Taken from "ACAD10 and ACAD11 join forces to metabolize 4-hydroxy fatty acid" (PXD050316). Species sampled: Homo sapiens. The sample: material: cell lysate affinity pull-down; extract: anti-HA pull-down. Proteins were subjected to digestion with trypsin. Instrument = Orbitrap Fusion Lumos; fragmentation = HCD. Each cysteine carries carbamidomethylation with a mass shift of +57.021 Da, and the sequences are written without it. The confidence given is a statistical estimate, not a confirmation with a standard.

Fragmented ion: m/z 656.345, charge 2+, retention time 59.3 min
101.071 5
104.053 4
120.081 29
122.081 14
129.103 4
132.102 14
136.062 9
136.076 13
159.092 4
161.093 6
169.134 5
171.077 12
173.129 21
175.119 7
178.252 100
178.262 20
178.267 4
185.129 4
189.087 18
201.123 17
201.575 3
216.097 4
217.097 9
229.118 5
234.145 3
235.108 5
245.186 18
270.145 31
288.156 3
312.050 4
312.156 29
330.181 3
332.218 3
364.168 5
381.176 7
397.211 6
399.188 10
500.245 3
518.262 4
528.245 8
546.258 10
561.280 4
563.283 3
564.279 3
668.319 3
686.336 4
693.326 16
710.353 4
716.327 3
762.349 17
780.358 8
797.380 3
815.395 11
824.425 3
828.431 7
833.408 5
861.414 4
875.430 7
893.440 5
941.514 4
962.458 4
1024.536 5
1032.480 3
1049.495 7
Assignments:
  132.102 y1+
  245.186 y2+
  332.218 y3+
  1024.536 y9+
  189.087 b2+
  288.156 b3+
  686.336 b7+
  833.408 b8+
  171.077 b2-H2O+
  270.145 b3-H2O+
  668.319 b7-H2O+
  815.395 b8-H2O+
  962.458 b9-H2O+
  1049.495 b10-H2O+
  161.093 a2+
  312.156 int PVD
  399.188 int PVDS
  546.258 int PVDSF
  693.326 int PVDSFF
  120.081 imm. F
Rank 1: TSVPVDSFFSLL
Confidence: 0.99
PTMs: none | Calculated monoisotopic mass: 1310.6758 Da | Bond coverage: 7 of 11 | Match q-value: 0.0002 | Protein: Acyl-CoA dehydrogenase family member 10 (ACAD10, Q6JQN1) | Location: 115-126 | Specificity: one end was not made by the enzyme | Residues whose order the peaks leave open: T1-S2, P4-S7